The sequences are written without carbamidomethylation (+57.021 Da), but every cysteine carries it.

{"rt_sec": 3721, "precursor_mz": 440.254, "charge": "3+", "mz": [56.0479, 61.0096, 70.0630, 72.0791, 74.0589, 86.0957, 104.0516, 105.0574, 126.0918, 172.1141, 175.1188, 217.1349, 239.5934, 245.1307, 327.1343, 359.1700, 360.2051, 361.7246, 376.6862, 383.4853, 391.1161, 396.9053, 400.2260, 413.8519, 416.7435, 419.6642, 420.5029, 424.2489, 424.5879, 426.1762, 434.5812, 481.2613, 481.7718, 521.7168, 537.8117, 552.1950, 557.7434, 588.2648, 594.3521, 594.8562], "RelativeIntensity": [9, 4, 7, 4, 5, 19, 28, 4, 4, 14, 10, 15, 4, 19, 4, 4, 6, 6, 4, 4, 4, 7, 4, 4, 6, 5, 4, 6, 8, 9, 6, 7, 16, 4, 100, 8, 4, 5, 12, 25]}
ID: MLLEIHRPGPR (near certain)
Calculated monoisotopic mass: 1317.7340 Da; Matched intensity: 56%; Bonds covered: 6 of 10; Observed mass: 1317.740 Da
Annotation:
ion	m/z
immonium P	70.0630
immonium L/I	86.0957
immonium M	104.0516
y1	175.1188
a2	217.1349
b2	245.1307
y6²⁺	360.2051
y7²⁺	416.7435
parent-NH3³⁺	434.5812
y8²⁺	481.2613
y9²⁺	537.8117
y10²⁺	594.3521

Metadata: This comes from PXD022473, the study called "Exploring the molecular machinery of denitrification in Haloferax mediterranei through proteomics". The sample is from Haloferax mediterranei ATCC 33500. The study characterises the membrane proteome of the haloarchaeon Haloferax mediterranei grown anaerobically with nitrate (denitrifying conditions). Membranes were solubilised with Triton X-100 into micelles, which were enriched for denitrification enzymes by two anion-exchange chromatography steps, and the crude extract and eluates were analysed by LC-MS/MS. The sample: strain: R-4 (ATCC 33500); material: membrane fraction (detergent micelles); genotype: wild type; treatment: anaerobic with 50 mM nitrate (denitrifying); time: 6 days anaerobic incubation; medium: 20% salt water with 0.5% yeast extract; extract: Triton X-100 solubilised membrane proteins; method: reversed-phase peptide LC, positive ESI QTOF, Auto MS/MS. Cleaved with trypsin. Fragmentation method: CID.